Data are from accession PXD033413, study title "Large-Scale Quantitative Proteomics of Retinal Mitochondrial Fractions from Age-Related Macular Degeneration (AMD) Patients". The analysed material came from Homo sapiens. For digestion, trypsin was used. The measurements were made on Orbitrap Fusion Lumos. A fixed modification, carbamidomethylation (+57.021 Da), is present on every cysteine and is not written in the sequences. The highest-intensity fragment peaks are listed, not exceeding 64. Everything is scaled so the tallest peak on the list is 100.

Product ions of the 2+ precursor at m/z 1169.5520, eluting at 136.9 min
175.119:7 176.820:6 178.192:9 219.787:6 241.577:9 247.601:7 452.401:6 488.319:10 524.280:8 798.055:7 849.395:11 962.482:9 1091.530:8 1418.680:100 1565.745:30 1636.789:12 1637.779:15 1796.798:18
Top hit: GTQAALCAFPMVELGASMEQAR 90%
Modified residues: only the fixed ones
Molecular formula: C98H160N28O32S3
Calculated monoisotopic mass: 2337.0916 Da
Precursor mass error: -0.9 ppm
From protein: Plexin-B3 (PLXNB3, Q9ULL4)
Taxon: Homo sapiens
Order taken from the database: G1-L6, P10-V12, G15-A21
Labelled peaks: 1418.680 [y13]; 1565.745 [y14]; 1796.798 [y16]; 1637.779 [y15 M+1]; 1636.789 [y15]; 849.395 [y8]; 962.482 [y9]; 1091.530 [y10]; 524.280 [b6-18]; 175.119 [y1]